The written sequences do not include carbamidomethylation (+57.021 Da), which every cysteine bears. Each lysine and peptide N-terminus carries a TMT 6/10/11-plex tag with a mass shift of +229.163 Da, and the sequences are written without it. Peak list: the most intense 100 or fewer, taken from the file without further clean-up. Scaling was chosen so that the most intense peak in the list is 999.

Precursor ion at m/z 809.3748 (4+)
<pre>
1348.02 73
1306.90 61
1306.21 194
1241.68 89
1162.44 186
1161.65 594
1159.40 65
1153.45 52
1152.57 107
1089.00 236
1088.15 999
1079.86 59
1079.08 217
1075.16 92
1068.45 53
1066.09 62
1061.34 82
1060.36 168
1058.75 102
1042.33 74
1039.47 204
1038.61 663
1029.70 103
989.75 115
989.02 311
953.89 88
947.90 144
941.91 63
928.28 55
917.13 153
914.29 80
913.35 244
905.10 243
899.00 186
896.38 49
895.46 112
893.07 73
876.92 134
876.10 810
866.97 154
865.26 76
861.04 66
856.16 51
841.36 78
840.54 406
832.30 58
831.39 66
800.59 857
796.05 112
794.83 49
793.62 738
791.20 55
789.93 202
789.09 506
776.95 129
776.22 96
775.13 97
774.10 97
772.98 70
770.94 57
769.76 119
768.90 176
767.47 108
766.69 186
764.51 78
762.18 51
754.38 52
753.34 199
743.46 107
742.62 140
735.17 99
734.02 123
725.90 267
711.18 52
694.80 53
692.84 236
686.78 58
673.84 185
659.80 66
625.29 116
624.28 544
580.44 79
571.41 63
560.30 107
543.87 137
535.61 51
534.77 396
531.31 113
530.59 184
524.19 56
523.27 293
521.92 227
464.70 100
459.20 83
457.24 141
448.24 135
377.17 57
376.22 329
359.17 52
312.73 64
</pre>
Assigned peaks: 312.73 is y3++, 376.22 is y1, 457.24 is y5++, 523.27 is y2, 524.19 is y2 isotope, 560.30 is a3, 624.28 is y3, 625.29 is y3 isotope, 673.84 is b9++, 753.34 is y4, 754.38 is y4 isotope, 791.20 is b11-H3PO4++, 840.54 is b11++, 866.97 is b12-H2O++, 876.10 is b12++, 913.35 is y5, 914.29 is y5 isotope, 989.02 is b14++, 1038.61 is b15++, 1042.33 is y6-H2O, 1060.36 is y6, 1061.34 is y6 isotope, 1068.45 is b7-H2O, 1075.16 is y15++, 1079.08 is b16-H2O++, 1088.15 is b16++, 1152.57 is b17-H2O++, 1159.40 is y7, 1161.65 is b17++, 1241.68 is b18++ or y18-H2O++, 1306.21 is b19++
Top hit: RDSFIGT(ph)PYWM(ox)APEVVM(ox)CETM(ox)K
Confidence: about even
Alternatives: RDS(ph)FIGTPYWM(ox)APEVVM(ox)CETM(ox)K - about even
The peaks do not settle the modification site.
Organism: Homo sapiens

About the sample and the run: The sample originates from Homo sapiens. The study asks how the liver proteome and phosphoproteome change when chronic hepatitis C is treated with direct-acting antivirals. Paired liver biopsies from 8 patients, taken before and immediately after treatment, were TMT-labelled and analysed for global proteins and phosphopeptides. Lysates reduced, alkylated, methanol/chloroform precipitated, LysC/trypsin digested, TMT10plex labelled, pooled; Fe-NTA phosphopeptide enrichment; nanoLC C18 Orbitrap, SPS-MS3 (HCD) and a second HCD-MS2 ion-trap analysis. Mass spectrometer used: Orbitrap Fusion. Expect fragment mass errors of up to 0.5 m/z.